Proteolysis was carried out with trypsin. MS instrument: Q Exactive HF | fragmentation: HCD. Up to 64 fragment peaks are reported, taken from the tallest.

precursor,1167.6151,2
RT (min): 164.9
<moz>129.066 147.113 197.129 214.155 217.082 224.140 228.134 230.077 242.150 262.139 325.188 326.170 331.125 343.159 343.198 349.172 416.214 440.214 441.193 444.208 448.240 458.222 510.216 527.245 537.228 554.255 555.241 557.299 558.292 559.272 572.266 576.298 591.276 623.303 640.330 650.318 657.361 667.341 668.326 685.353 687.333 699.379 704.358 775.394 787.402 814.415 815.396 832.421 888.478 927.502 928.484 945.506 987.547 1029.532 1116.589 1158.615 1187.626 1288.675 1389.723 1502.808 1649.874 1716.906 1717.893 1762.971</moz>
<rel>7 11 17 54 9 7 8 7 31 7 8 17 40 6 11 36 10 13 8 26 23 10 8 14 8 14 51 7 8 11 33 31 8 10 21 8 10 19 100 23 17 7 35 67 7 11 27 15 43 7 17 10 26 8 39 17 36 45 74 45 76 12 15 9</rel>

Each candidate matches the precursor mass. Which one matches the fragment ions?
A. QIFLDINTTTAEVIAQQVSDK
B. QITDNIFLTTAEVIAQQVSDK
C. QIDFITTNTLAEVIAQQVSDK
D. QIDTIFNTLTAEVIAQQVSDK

B: QITDNIFLTTAEVIAQQVSDK.

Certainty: 99%
Annotation:
y1: 147.11
a2: 214.16
int TD: 217.08
b2-H2O: 224.14
int NI: 228.13
int DN: 230.08
b2: 242.15
y2: 262.14
b3-H2O: 325.19
b3-NH3: 326.17
int TDN: 331.13
int DNI: 343.16
b3: 343.20
y3: 349.17
b4-H2O: 440.21
b4-NH3: 441.19
int ITDN: 444.21
y4: 448.24
b4: 458.22
b5-H2O: 554.26
b5-NH3: 555.24
y5-H2O: 558.29
y5-NH3: 559.27
b5: 572.27
y5: 576.30
a6: 657.36
b6-H2O: 667.34
b6-NH3: 668.33
b6: 685.35
y6-NH3: 687.33
y6: 704.36
y7: 775.39
b7-H2O: 814.42
b7-NH3: 815.40
b7: 832.42
y8: 888.48
b8-H2O: 927.50
b8-NH3: 928.48
b8: 945.51
y9: 987.55
b9-NH3: 1029.53
y10: 1116.59
precursor-H2O++: 1158.62
y11: 1187.63
y12: 1288.68
y13: 1389.72
y14: 1502.81
y15: 1649.87
y16: 1762.97